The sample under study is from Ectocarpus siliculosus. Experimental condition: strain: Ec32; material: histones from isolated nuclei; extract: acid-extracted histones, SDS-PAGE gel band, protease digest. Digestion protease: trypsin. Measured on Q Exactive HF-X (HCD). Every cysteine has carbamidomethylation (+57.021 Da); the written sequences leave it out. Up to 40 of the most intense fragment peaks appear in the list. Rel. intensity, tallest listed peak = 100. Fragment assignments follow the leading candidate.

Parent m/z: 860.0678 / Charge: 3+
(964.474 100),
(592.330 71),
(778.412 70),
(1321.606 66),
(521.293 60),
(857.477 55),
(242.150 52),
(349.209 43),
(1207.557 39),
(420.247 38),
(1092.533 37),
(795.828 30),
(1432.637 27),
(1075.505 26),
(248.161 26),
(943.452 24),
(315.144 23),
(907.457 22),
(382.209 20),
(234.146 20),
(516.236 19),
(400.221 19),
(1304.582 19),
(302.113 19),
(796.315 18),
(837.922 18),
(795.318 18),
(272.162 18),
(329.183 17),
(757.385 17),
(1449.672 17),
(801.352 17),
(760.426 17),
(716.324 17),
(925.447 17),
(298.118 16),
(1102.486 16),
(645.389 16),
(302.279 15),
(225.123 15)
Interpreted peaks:
y2+ +TK	248.16
y3+ +T	349.21
y4+ +A	420.25
y5+ +T	521.29
y6+ +A	592.33
y7+ +W	778.41
y8+ +E	907.46
y9+ +G	964.47
y10+ +Q	1092.53
y11+ +D	1207.56
y12+ +N	1321.61
y13+ +Q	1449.67
b2+ +IQ	242.15
b3+ +S	329.18
b4+ +A	400.22
b8+	943.45
y10-NH3+	1075.51
y12-NH3+	1304.58
y13-NH3+	1432.64
y13-H2O++	716.32
b2-NH3+	225.12
b4-H2O+	382.21
b8-H2O+	925.45
internal-SAL	272.16
internal-DW	302.11
internal-WQ	315.14
Peptide call: IQSALEDWWQNDQGEWATATTK
Est. probability: 0.99
Competing matches: none
Mods: none | Chemical formula: C114H164N30O39 | Monoisotopic mass: 2577.1772 Da | Precursor error: +1.7 ppm | Share of listed intensity explained: 76% | Bond coverage: 16 of 21 | Protein match: Uncharacterized protein (Esi_0387_0008, D7FZT6) | Location: 48-69 | Organism: Ectocarpus siliculosus | Precursor neutral mass: 2577.182 Da